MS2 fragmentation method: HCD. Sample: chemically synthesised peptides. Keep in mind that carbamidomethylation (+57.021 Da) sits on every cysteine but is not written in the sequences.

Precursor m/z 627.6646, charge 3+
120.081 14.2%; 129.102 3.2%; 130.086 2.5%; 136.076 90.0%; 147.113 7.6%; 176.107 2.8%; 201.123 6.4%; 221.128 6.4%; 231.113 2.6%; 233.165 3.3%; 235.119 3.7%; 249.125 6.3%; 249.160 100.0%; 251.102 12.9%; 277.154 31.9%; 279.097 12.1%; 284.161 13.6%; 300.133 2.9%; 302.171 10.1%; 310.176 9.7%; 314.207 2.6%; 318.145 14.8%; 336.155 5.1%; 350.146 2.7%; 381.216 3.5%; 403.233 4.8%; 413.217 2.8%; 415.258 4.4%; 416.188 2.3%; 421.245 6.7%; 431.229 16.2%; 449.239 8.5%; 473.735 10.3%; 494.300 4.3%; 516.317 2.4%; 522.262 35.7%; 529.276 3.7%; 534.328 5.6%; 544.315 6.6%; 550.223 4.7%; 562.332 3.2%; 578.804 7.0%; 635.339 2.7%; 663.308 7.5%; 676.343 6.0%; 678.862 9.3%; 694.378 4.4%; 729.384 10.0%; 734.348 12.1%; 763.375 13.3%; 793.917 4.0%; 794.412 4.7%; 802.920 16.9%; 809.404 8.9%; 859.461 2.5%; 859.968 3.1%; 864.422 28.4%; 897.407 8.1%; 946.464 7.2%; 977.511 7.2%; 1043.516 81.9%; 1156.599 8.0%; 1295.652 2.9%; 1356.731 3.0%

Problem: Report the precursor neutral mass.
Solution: First m/z − 1.00728, then × 3: 1879.972 Da.

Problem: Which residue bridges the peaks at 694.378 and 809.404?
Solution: It works out to 115.026, which fits aspartate (D) (residue mass 115.027).

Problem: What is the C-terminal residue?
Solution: That is lysine (K).

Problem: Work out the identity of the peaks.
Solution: {"y1 +K": 147.113, "y2 +Y": 310.176, "y3 +A": 381.216, "y4 +L": 494.300, "y6 +AE": 694.378, "y7 +D": 809.404, "y8 +H": 946.464, "y8++": 473.735, "y9 +P": 1043.516, "y9++": 522.262, "y10 +L": 1156.599, "y10++": 578.804, "y12++ +SL": 678.862, "y13++ +T": 729.384, "y14++ +F": 802.920, "y15++ +L": 859.461, "b2 +YL": 277.154, "y1-H2O": 129.102, "y1-NH3": 130.086, "y14-H2O++": 793.917, "y14-NH3++": 794.412, "a2": 249.160, "int(SL)": 201.123, "int(FT-CO)": 221.128, "int(FT-H2O)": 231.113, "int(PH)": 235.119, "int(FT)": 249.125, "int(TSL-H2O)": 284.161, "int(TSL)": 302.171, "int(SLL)": 314.207, "int(FTS-H2O)": 318.145, "int(FTS)": 336.155, "int(PHD)": 350.146, "int(TSLL)": 415.258, "int(LFTS)": 449.239, "int(PHDAE)": 550.223, "int(PHDAEL)": 663.308, "imm. F": 120.081, "imm. Y": 136.076, "y15++ iso1": 859.968}

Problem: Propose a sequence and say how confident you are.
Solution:
- YLFTSLLPHDAELAYK (0.99)